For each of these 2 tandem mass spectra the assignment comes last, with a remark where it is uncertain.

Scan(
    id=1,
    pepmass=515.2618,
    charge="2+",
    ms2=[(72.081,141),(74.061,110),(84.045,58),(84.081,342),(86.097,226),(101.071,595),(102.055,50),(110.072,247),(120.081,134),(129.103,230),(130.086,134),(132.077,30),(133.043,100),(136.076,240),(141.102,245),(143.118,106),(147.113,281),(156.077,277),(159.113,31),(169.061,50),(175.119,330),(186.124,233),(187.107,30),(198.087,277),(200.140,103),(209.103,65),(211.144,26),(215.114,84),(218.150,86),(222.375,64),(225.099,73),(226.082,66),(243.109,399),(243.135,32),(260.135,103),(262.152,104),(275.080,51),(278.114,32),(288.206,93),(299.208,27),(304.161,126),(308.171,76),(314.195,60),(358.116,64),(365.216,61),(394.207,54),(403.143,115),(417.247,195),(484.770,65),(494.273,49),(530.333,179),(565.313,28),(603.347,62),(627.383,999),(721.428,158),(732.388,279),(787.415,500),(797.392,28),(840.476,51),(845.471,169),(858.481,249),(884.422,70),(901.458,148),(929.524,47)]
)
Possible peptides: {"(cam)-ANC(cam)PIIER": "likely, 75%"}
Fragment matches:
84.045  immonium E-H2O
86.097  immonium L/I
101.071  a1
102.055  immonium E
133.043  immonium C(cam)
175.119  y1
211.144  PI internal
215.114  a2
225.099  b2-H2O
226.082  b2-NH3
243.109  b2
243.135  IE internal
275.080  NC(cam) internal
304.161  y2
314.195  y5++
394.207  y6++
403.143  b3
417.247  y3
530.333  y4
627.383  y5
787.415  y6
884.422  y7-NH3
901.458  y7

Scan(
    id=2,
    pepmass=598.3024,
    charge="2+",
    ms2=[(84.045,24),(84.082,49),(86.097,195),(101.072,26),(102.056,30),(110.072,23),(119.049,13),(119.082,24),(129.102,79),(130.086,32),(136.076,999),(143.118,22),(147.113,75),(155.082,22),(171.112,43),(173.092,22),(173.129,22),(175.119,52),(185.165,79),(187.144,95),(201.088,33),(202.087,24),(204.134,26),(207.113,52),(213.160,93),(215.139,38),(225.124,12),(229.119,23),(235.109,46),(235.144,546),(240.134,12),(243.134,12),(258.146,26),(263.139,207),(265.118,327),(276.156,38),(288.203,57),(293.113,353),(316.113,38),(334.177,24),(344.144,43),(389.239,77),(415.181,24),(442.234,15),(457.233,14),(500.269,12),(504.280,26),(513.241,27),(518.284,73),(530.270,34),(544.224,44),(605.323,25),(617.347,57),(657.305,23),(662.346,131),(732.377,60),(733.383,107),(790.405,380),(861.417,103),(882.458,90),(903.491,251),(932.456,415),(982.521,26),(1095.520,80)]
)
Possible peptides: {"YEIGAGTSEIR": "confident, 99%"}
Fragment matches:
84.045  immonium E-H2O
86.097  immonium L/I
102.056  immonium E
136.076  immonium Y
143.118  IG-CO internal
171.112  IG internal
175.119  y1
215.139  EI-CO internal
225.124  EI-H2O internal
243.134  EI internal
265.118  a2
288.203  y2
293.113  b2
504.280  y4
605.323  y5
662.346  y6
733.383  y7
790.405  y8
903.491  y9
Probably co-isolated: VYAEDVELEK (2+, m/z 597.80): y1 147.113, b2 263.139, y2 276.156, b3 334.177, y3 389.239, y4 518.284, y5 617.347, y6 732.377, y7 861.417, y8 932.456, y9 1095.520

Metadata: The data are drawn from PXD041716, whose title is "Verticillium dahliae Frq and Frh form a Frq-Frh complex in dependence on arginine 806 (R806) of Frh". Taxonomy: Verticillium dahliae JR2. Protease used: trypsin. These spectra were measured on Q Exactive HF. Fragment m/z values are singly charged equivalents where a charge could be assigned, and as recorded otherwise.